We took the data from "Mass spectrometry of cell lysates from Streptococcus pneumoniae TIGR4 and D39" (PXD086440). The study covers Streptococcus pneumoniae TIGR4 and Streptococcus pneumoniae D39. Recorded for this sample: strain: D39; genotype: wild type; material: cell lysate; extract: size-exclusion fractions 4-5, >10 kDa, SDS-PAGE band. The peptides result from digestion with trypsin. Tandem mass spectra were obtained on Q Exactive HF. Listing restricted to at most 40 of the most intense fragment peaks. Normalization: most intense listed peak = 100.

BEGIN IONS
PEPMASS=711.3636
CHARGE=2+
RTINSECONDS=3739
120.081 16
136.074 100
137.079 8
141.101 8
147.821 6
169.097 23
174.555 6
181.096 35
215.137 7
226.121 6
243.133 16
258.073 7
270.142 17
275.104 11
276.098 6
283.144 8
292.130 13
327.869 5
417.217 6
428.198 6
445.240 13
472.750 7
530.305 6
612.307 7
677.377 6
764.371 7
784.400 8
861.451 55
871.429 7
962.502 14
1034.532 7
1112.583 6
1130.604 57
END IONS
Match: YQPATPSFLNAGR (almost certain)
Mass error: +1.9 ppm
Intensity explained: 67%
Cleavages seen: 6 of 12
Source protein: Ribonucleoside-diphosphate reductase (nrdE, A0A0H2ZNG8)
Residues: 151-163
Organism: Streptococcus pneumoniae
Explained peaks: 417.217 y4+, 530.305 y5+, 677.377 y6+, 861.451 y8+, 962.502 y9+, 1130.604 y11+, 292.130 b2+, 472.750 y9-H2O++, 1112.583 y11-H2O+, 275.104 b2-NH3+, 141.101 int(PA-CO), 169.097 int(PA), 226.121 int(QP), 120.081 immonium F, 136.074 immonium Y, 137.079 immonium Y 13C